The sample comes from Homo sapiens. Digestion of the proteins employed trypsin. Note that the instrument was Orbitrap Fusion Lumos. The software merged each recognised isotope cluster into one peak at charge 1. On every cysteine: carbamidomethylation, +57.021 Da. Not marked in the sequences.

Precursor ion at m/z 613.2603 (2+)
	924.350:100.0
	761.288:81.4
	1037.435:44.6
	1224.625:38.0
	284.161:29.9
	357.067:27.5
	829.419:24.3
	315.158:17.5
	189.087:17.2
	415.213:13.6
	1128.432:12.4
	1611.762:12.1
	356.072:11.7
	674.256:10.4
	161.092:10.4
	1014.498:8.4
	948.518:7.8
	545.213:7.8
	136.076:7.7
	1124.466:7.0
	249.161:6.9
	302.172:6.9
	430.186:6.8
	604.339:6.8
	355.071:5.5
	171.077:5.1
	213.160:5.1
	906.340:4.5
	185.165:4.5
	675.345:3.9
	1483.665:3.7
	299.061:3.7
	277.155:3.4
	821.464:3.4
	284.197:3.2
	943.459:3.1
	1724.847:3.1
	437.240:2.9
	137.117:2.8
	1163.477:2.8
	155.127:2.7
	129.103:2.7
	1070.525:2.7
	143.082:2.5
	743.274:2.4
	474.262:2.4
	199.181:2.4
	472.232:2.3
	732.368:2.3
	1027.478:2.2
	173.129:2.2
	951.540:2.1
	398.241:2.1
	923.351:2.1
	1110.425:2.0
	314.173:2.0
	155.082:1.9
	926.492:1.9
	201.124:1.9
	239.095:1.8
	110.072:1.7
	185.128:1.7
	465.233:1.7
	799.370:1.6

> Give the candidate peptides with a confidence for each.
TSLYSEDDCK(+8) (very strong)

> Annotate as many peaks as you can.
136.08 → immonium Y
137.12 → y1-H2O
155.13 → y1
161.09 → a2
171.08 → b2-H2O
173.13 → internal SL-CO
189.09 → b2
201.12 → internal SL
249.16 → internal LY-CO
277.16 → internal LY
284.16 → b3-H2O
302.17 → b3
315.16 → y2
430.19 → y3
437.24 → a4
465.23 → b4
545.21 → y4
674.26 → y5
743.27 → y6-H2O
761.29 → y6
906.34 → y7-H2O
924.35 → y7
1037.44 → y8
1124.47 → y9